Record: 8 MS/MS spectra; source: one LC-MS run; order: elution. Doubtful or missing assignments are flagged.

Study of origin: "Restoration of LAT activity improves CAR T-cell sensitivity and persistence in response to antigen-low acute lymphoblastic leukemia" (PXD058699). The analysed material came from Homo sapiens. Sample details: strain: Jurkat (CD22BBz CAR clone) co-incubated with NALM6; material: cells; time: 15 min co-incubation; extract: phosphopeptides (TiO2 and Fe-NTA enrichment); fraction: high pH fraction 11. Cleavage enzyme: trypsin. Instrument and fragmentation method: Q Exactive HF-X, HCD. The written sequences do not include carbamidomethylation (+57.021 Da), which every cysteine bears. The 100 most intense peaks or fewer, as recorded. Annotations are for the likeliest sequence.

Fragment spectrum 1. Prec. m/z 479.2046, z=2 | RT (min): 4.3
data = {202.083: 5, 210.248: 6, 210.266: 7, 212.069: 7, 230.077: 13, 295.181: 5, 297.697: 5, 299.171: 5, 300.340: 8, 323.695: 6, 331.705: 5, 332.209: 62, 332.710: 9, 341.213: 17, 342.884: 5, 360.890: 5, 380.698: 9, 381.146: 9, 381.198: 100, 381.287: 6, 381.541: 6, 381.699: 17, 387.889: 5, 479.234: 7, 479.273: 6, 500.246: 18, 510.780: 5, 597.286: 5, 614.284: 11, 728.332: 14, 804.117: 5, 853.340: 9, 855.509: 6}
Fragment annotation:
597.29  y4
728.33  y5
230.08  b2
212.07  b2-H2O
202.08  a2
Suggested sequence: DNMK[Label:2H(4)]S[Phospho]M[Oxidation]K[Label:2H(4)]
Certainty: 30%
Other candidates: something else [70%]

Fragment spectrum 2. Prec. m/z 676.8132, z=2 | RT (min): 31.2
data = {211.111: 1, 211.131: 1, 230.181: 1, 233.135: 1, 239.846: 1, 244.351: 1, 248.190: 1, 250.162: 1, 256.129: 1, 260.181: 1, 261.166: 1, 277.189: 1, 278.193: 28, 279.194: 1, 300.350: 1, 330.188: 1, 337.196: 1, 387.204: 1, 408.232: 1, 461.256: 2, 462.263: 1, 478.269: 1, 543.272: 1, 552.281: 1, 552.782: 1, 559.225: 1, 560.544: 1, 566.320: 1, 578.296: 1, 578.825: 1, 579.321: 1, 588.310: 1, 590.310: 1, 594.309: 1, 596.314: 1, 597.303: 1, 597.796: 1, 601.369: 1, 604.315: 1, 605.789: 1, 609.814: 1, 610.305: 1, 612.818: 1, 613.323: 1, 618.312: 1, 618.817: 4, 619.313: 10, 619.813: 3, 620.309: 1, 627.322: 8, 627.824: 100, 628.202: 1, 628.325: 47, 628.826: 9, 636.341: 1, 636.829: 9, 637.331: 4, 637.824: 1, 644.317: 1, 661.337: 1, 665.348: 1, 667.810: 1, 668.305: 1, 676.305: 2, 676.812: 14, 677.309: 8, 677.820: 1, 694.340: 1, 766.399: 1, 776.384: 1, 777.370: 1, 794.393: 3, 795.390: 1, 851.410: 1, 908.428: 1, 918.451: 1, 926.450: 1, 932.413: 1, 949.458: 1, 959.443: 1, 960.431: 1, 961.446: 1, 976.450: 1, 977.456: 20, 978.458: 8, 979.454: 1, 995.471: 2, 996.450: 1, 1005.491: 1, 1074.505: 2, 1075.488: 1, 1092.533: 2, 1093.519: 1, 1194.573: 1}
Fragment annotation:
278.19  y2
559.23  y5
250.16  b2
337.20  b3
408.23  b4
594.31  b5
665.35  b6
794.39  b7
851.41  b8
908.43  b9
260.18  y2-H2O
261.17  y2-NH3
461.26  y5-H3PO4
590.31  y6-H3PO4
661.34  y7-H3PO4
918.45  y9-H3PO4
1005.49  y10-H3PO4
1092.53  y11-H3PO4
233.14  b2-NH3
776.38  b7-H2O
777.37  b7-NH3
977.46  b10-H3PO4
1074.51  b11-H3PO4
766.40  a7
627.82  precursor-H3PO4++
667.81  precursor-H2O++
676.81  precursor++
279.19  y2 isotope
462.26  y5-H3PO4 isotope
628.33  precursor-H3PO4++ isotope
628.83  precursor-H3PO4++ 2nd isotope
677.31  precursor++ isotope
795.39  b7 isotope
978.46  b10-H3PO4 isotope
979.45  b10-H3PO4 2nd isotope
Suggested sequence: R[Label:13C(6)]SSAWAEGGS[Phospho]PR[Label:13C(6)]
Certainty: 90%
Other candidates: none

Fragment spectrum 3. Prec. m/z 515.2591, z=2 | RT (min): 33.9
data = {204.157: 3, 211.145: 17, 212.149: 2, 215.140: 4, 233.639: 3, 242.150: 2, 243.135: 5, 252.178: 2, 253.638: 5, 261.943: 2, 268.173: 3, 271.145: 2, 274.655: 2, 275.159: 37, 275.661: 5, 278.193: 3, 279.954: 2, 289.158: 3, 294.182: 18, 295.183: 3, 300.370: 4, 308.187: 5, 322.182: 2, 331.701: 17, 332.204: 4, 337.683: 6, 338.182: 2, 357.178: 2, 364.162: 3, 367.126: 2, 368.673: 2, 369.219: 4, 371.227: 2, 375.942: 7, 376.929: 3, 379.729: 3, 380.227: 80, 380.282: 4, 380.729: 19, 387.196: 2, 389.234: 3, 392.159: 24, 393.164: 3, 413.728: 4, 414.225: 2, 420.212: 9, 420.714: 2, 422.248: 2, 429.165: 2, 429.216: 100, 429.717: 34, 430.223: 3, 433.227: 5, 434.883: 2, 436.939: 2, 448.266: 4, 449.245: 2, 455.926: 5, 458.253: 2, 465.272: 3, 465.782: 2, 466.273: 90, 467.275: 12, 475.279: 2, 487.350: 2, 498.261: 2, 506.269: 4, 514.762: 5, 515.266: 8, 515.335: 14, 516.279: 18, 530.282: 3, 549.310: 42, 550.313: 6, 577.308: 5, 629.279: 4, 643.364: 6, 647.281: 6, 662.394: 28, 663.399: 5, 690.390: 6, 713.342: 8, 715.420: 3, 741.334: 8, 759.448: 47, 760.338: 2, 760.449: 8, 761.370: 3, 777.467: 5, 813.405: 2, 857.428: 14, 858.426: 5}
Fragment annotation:
268.17  y2
369.22  y3
466.27  y4
233.64  y4++
647.28  y5
857.43  y7
429.22  y7++
448.27  y4-H2O
449.25  y4-NH3
549.31  y5-H3PO4
629.28  y5-H2O
275.16  y5-H3PO4++
662.39  y6-H3PO4
331.70  y6-H3PO4++
759.45  y7-H3PO4
380.23  y7-H3PO4++
420.21  y7-H2O++
242.15  a3
211.15  internal PL
392.16  internal PLT[Phospho]
212.15  internal PL isotope
275.66  y5-H3PO4++ isotope
332.20  y6-H3PO4++ isotope
380.73  y7-H3PO4++ isotope
393.16  internal PLT[Phospho] isotope
420.71  y7-H2O++ isotope
429.72  y7++ isotope
467.28  y4 isotope
550.31  y5-H3PO4 isotope
663.40  y6-H3PO4 isotope
760.45  y7-H3PO4 isotope
858.43  y7 isotope
Suggested sequence: TAPLT[Phospho]PTSR[Label:13C(6)]
Certainty: 99%
Other candidates: none

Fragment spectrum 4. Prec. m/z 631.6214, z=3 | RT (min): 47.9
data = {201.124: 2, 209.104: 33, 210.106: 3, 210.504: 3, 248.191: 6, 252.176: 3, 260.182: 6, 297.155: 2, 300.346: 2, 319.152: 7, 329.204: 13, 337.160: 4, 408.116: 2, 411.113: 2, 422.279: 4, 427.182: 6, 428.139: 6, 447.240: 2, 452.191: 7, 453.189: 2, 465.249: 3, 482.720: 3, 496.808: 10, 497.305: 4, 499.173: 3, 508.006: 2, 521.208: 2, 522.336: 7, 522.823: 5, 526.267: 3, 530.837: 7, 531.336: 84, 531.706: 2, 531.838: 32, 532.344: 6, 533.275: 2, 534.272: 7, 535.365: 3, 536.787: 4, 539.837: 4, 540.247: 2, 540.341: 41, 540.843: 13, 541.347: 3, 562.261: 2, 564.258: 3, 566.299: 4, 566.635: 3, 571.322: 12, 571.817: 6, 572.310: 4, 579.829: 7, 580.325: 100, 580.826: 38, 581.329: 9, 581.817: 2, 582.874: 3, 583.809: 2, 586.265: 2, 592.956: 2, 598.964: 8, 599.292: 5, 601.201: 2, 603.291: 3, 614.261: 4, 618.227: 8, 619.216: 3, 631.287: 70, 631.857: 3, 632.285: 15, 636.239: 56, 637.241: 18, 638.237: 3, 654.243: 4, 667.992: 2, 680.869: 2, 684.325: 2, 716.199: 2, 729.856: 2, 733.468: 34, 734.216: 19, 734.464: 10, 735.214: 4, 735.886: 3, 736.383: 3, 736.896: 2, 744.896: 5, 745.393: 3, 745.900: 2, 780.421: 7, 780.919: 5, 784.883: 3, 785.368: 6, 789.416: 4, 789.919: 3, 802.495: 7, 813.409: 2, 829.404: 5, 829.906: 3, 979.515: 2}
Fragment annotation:
252.18  y2
422.28  y4
535.37  y5
733.47  y7
580.33  y10++
209.10  b2
337.16  b3
452.19  b4
734.22  b6
802.50  y8-H3PO4
531.34  y10-H3PO4++
571.32  y10-H2O++
729.86  y13-H3PO4++
829.40  y15-H3PO4++
319.15  b3-H2O
521.21  b5-H3PO4
636.24  b6-H3PO4
716.20  b6-H2O
531.71  b9-H3PO4++
598.96  precursor-H3PO4+++
260.18  internal PR[Label:13C(6)]
427.18  internal PR[Label:13C(6)]S[Phospho]
210.11  b2 isotope
531.84  y10-H3PO4++ isotope
532.34  y10-H3PO4++ 2nd isotope
580.83  y10++ isotope
581.33  y10++ 2nd isotope
637.24  b6-H3PO4 isotope
735.21  b6 isotope
829.91  y15-H3PO4++ isotope
Suggested sequence: HAQDS[Phospho]DPR[Label:13C(6)]S[Phospho]PTLGIAR[Label:13C(6)]
Certainty: 99%
Other candidates: none

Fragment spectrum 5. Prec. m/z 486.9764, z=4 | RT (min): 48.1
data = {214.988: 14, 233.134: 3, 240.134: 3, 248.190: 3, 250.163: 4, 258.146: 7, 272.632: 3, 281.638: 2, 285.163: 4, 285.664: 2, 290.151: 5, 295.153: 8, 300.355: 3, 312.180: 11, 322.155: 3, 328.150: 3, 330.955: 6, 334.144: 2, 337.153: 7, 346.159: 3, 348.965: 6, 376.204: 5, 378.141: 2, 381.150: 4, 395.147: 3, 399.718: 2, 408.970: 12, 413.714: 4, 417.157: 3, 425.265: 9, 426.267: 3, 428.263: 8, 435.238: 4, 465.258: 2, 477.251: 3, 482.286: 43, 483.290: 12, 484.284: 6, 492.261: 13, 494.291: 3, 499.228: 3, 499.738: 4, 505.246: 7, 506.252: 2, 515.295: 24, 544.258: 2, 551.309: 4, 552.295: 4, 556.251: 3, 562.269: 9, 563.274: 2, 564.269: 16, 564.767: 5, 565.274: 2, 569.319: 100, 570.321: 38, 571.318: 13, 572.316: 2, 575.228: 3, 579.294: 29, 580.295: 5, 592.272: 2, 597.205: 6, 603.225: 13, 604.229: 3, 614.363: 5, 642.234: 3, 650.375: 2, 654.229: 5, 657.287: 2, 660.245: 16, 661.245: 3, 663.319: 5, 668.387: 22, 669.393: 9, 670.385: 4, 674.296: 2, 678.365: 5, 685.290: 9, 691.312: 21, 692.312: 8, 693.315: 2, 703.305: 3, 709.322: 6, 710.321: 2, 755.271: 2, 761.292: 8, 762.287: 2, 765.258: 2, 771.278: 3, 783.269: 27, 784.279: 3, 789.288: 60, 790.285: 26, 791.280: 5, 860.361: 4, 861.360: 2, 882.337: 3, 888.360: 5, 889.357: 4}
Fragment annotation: -
Suggested sequence: no peptide assigned

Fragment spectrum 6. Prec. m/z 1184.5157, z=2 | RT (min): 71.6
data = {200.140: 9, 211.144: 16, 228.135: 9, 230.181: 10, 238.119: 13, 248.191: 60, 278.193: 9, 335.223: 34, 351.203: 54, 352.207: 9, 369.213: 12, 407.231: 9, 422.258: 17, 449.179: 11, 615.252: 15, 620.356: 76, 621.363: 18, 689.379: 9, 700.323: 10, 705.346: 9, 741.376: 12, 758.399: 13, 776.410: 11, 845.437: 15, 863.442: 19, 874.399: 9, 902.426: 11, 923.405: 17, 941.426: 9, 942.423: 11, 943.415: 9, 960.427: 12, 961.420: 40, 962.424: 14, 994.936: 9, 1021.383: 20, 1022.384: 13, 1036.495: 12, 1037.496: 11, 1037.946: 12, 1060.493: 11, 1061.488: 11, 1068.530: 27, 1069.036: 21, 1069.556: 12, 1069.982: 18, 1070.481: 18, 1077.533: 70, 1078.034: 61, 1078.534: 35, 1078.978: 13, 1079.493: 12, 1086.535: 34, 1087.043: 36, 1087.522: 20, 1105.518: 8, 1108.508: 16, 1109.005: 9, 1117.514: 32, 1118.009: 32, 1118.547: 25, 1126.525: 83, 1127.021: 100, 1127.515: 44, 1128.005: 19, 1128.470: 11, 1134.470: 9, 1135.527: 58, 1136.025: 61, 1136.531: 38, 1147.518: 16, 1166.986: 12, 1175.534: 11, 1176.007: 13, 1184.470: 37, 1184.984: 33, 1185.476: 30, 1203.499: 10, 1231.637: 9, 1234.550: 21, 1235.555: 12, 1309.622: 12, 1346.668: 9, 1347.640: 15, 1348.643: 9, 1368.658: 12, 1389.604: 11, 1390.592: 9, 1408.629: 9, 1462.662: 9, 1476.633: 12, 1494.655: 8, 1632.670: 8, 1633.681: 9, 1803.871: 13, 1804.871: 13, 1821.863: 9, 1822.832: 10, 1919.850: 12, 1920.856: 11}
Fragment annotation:
248.19  y2
335.22  y3
422.26  y4
620.36  y6
874.40  y8
961.42  y9
1060.49  y10
1147.52  y11
1234.55  y12
1347.64  y13
1462.66  y14
1919.85  y19
960.43  y19++
211.14  b2
449.18  b4
1021.38  b10
1134.47  b11
1494.66  b15
230.18  y2-H2O
689.38  y7-H3PO4
776.41  y8-H3PO4
863.44  y9-H3PO4
943.42  y9-H2O
1821.86  y19-H3PO4
994.94  y20-H3PO4++
1078.98  y22-H3PO4++
351.20  b4-H3PO4
615.25  b6-H2O
923.41  b10-H3PO4
1036.50  b11-H3PO4
1203.50  b12-H2O
1309.62  b14-H3PO4
1389.60  b14-H2O
1476.63  b15-H2O
1135.53  precursor-H3PO4++
1176.01  precursor-NH3++
352.21  b4-H3PO4 isotope
621.36  y6 isotope
962.42  y9 isotope
1022.38  b10 isotope
1037.50  b11-H3PO4 isotope
1061.49  y10 isotope
1136.03  precursor-H3PO4++ isotope
1136.53  precursor-H3PO4++ 2nd isotope
1235.56  y12 isotope
1348.64  y13 isotope
1920.86  y19 isotope
Suggested sequence: LPAS[Phospho]PSGSEDLSSVSSS[Phospho]PTSSPK[Label:2H(4)]
Certainty: 95%
Other candidates: none

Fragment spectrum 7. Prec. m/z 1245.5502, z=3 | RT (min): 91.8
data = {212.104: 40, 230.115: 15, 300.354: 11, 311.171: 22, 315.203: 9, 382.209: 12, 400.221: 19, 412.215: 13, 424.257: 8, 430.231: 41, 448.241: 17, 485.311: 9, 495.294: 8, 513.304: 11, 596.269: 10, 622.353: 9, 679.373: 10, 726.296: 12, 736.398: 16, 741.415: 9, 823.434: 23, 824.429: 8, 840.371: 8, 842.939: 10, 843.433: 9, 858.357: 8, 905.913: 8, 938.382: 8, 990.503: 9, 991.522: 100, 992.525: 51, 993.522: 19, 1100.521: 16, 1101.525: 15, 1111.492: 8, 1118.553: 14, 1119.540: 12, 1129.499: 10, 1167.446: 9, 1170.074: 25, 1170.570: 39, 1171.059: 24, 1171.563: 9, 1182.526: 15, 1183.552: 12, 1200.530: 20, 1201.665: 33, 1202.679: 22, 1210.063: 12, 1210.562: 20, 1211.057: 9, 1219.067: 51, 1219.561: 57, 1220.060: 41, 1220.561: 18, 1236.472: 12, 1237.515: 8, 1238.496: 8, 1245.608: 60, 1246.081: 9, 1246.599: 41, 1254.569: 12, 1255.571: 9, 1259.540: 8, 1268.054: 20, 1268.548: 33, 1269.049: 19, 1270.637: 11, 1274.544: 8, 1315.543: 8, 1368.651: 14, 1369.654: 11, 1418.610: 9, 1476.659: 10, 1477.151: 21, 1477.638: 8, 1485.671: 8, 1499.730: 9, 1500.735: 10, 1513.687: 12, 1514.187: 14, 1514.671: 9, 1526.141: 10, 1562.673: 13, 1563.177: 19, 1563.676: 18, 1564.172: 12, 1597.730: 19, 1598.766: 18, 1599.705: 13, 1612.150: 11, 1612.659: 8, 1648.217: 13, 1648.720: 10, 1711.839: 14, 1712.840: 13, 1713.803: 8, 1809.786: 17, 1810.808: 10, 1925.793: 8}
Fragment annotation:
311.17  y2
412.22  y3
622.35  y5
679.37  y6
736.40  y7
823.43  y8
991.52  y10
1201.67  y12
1368.65  y13
1597.73  y16
1809.79  y18
1268.05  y24++
230.12  b3
400.22  b5
513.30  b6
1129.50  b12
1200.53  b13
905.91  b18++
1925.79  b19
1499.73  y16-H3PO4
1711.84  y18-H3PO4
1219.07  y24-H3PO4++
1259.54  y24-NH3++
1254.57  y25-H3PO4++
1476.66  y29-H3PO4++
1562.67  y31-H3PO4++
212.10  b3-H2O
382.21  b5-H2O
495.29  b6-H2O
1111.49  b12-H2O
1182.53  b13-H2O
485.31  a6
726.30  internal PPS[Phospho]R[Label:13C(6)]SD
992.53  y10 isotope
993.52  y10 2nd isotope
1219.56  y24-H3PO4++ isotope
1220.06  y24-H3PO4++ 2nd isotope
1220.56  y24-H3PO4++ 3rd isotope
1268.55  y24++ isotope
1269.05  y24++ 2nd isotope
1369.65  y13 isotope
1477.15  y29-H3PO4++ isotope
1500.74  y16-H3PO4 isotope
1563.18  y31-H3PO4++ isotope
1563.68  y31-H3PO4++ 2nd isotope
1564.17  y31-H3PO4++ 3rd isotope
1712.84  y18-H3PO4 isotope
Suggested sequence: ASALGLGDGEEEAPPS[Phospho]R[Label:13C(6)]SDPDGGDS[Phospho]PLPASGGPLTCK[Label:2H(4)]
Certainty: 60%
Other candidates: ASALGLGDGEEEAPPSR[Label:13C(6)]S[Phospho]DPDGGDS[Phospho]PLPASGGPLTCK[Label:2H(4)] [40%]

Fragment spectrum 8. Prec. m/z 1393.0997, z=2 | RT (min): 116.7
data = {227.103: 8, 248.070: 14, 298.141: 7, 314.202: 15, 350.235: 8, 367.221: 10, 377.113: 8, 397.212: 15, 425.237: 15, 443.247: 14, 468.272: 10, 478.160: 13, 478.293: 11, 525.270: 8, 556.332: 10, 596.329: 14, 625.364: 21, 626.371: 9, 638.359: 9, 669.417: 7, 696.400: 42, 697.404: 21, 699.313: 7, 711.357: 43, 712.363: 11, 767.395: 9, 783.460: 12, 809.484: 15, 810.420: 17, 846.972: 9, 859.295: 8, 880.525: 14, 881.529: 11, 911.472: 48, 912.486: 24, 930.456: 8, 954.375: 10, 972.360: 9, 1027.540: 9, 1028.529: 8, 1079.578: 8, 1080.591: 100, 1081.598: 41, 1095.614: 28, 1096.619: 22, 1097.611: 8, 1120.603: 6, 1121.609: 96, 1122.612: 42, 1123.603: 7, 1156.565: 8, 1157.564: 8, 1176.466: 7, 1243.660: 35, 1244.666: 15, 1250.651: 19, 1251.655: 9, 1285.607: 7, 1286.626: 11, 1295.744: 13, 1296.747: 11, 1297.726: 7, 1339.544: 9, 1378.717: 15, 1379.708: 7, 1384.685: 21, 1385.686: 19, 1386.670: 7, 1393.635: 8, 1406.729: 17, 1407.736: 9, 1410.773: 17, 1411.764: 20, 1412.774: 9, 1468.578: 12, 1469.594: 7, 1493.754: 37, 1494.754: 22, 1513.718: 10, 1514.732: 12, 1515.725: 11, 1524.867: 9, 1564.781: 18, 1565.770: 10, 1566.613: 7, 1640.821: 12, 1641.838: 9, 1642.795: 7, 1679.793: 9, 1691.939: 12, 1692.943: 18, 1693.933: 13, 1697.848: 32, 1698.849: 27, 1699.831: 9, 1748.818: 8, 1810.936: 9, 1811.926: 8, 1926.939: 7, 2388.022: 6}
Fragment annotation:
314.20  y2
443.25  y3
556.33  y4
669.42  y5
783.46  y6
1080.59  y9
1243.66  y10
1406.73  y11
1493.75  y12
1640.82  y13
1697.85  y14
1810.94  y15
248.07  b2
377.11  b3
478.16  b4
425.24  y3-H2O
298.14  internal PAE
525.27  internal PAENL
1081.60  y9 isotope
1244.67  y10 isotope
1407.74  y11 isotope
1494.75  y12 isotope
1641.84  y13 isotope
1698.85  y14 isotope
1811.93  y15 isotope
Suggested sequence: SCETSS[Phospho]QDLGFSYYPAENLIEYK[Label:2H(4)]
Certainty: 50%
Other candidates: SCETS[Phospho]SQDLGFSYYPAENLIEYK[Label:2H(4)] [45%]